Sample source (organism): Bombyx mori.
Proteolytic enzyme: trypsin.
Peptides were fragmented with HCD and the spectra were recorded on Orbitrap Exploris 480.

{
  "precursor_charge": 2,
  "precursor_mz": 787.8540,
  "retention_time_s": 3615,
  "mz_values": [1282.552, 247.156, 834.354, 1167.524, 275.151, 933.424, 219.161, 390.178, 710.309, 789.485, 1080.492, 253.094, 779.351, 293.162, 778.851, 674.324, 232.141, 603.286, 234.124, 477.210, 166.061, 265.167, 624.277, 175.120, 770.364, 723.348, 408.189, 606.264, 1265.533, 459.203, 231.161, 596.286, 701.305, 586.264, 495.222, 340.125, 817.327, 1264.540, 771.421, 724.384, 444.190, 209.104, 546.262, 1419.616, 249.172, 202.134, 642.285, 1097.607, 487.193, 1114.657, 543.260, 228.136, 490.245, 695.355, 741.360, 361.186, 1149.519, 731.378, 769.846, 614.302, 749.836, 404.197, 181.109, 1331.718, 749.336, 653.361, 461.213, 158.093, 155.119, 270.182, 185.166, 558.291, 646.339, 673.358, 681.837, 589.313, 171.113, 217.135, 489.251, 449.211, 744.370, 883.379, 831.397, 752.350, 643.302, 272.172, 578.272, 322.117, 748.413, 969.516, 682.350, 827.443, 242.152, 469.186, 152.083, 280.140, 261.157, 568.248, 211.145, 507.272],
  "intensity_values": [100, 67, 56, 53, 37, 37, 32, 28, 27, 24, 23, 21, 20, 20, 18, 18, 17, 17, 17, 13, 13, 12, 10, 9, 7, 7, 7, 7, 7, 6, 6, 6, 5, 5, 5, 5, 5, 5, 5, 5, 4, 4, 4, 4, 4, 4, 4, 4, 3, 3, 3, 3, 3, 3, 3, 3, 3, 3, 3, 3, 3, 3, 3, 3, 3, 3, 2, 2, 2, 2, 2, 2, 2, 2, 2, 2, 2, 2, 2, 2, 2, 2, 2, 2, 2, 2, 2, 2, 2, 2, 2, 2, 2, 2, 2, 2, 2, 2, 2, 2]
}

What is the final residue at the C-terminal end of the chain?
Residue: arginine (R).

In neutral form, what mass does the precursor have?
The calculation (m/z − 1.00728) × 2 returns 1573.693 Da.

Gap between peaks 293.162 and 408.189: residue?
Gap 115.027: aspartate (D), residue mass 115.027.

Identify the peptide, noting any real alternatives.
[+42.0106]-LHDSFVC[+57.0215]AGGQEGR
Certainty: fairly high

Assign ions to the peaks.
175.120 y1, 232.141 y2, 361.186 y3, 546.262 y5, 603.286 y6, 674.324 y7, 834.354 y8, 933.424 y9, 1080.492 y10, 1167.524 y11, 1282.552 y12, 1419.616 y13, 710.309 y13(2+), 293.162 b2, 408.189 b3, 495.222 b4, 642.285 b5, 741.360 b6, 158.093 y1-17, 586.264 y6-17, 817.327 y8-17, 1149.519 y11-18, 1264.540 y12-18, 1265.533 y12-17, 701.305 y13-18(2+), 275.151 b2-18, 390.178 b3-18, 477.210 b4-18, 624.277 b5-18, 723.348 b6-18, 883.379 b7-18, 265.167 a2, 778.851 precursor-18(2+), 253.094 int HD, 322.117 int HDS-18, 340.125 int HDS, 487.193 int HDSF, 779.351 precursor-18(2+) isotope